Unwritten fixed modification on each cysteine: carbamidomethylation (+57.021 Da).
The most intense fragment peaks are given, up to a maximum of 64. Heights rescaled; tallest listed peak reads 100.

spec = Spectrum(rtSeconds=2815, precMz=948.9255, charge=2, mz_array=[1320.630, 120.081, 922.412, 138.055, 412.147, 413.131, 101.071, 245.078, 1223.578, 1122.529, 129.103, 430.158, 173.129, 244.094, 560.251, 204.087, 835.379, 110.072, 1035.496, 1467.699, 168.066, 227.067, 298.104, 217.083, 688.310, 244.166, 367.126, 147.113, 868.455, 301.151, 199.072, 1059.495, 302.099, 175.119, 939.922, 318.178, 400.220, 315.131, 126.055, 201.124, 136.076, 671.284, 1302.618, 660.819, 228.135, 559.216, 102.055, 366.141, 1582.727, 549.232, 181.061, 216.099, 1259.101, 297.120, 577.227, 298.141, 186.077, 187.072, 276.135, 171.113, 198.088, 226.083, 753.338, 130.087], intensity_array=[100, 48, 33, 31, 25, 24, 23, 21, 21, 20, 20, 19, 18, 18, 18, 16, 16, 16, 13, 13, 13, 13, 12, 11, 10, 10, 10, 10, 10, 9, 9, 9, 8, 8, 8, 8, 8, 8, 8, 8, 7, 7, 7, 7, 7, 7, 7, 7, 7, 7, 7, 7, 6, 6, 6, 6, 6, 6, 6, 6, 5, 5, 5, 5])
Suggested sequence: QDADFPTSLSFQCVN(-nh3)GK
Estimated probability: 60%
Not ruled out: other 40%
Precursor neutral mass: 1895.836 Da
Labelled peaks: 147.113 (y1); 301.151 (y3); 400.220 (y4); 560.251 (y5); 688.310 (y6); 835.379 (y7); 922.412 (y8); 1035.496 (y9); 1122.529 (y10); 1223.578 (y11); 1320.630 (y12); 660.819 (y12++); 1467.699 (y13); 1582.727 (y14); 244.094 (b2); 315.131 (b3); 430.158 (b4); 577.227 (b5); 129.103 (y1-H2O); 130.087 (y1-NH3); 671.284 (y6-NH3); 1302.618 (y12-H2O); 226.083 (b2-H2O); 227.067 (b2-NH3); 297.120 (b3-H2O); 298.104 (b3-NH3); 412.147 (b4-H2O); 413.131 (b4-NH3); 559.216 (b5-H2O); 101.071 (a1); 216.099 (a2); 549.232 (a5); 939.922 (precursor-H2O++); 173.129 (int(SL-CO)); 187.072 (int(DA)); 201.124 (int(SL)); 276.135 (int(FQ)); 302.099 (int(DAD)); 120.081 (immonium F)

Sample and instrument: Sample source (organism): Mus musculus. Recorded for this sample: material: blood plasma. The protease used was trypsin. Fragmentation was carried out by HCD.